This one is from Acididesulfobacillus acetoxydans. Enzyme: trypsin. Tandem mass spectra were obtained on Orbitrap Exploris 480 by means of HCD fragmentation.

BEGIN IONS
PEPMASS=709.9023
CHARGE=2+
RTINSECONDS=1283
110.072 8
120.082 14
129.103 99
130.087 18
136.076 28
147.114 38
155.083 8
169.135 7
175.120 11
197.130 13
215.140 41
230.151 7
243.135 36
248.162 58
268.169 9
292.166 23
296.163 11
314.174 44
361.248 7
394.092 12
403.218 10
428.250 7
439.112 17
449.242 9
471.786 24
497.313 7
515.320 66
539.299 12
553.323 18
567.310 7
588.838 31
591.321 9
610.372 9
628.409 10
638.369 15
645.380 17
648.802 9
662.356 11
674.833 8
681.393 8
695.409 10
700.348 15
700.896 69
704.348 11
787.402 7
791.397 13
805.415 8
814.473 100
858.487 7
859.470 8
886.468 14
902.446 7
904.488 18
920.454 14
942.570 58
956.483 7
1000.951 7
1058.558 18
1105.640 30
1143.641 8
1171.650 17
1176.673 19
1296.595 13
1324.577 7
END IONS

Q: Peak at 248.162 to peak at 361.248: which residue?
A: A difference of 113.086 is observed; it matches leucine or isoleucine (L/I), residue mass 113.084.

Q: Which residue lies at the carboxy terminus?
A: Residue: lysine (K).

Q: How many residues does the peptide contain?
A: The peptide has 13 residues.

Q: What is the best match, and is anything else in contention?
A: ELAYKGELPGITK (confident, 99%)

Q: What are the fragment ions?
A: y1-H2O = 129.103, y1-NH3 = 130.087, immonium Y = 136.076, y1 = 147.114, int(PG) = 155.083, a2 = 215.140, y2-H2O = 230.151, b2 = 243.135, y2 = 248.162, int(LPG) = 268.169, int(YK) = 292.166, b3-H2O = 296.163, b3 = 314.174, y3 = 361.248, int(KGEL) = 428.250, y9++ = 471.786, y5-H2O = 497.313, y5 = 515.320, y10++ = 553.323, y11++ = 588.838, y6 = 628.409, y12++ = 645.380, b6 = 662.356, p-H2O++ = 700.896, b7 = 791.397, y8 = 814.473, b8-H2O = 886.468, b8 = 904.488, y9 = 942.570, b10 = 1058.558, y10 = 1105.640, b11 = 1171.650, y11 = 1176.673

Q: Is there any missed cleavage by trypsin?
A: Missed cleavage count: 1; located after K5.

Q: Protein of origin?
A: Small ribosomal subunit protein uS14 (rpsZ, A0A8S0WLR8), residues 46 to 58.

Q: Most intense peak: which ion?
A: Assignment for m/z 814.473: y8, i.e. the last 8 residues (GELPGITK), charge 1+.

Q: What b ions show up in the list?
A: b2, b3, b6, b7, b8, b10 and b11.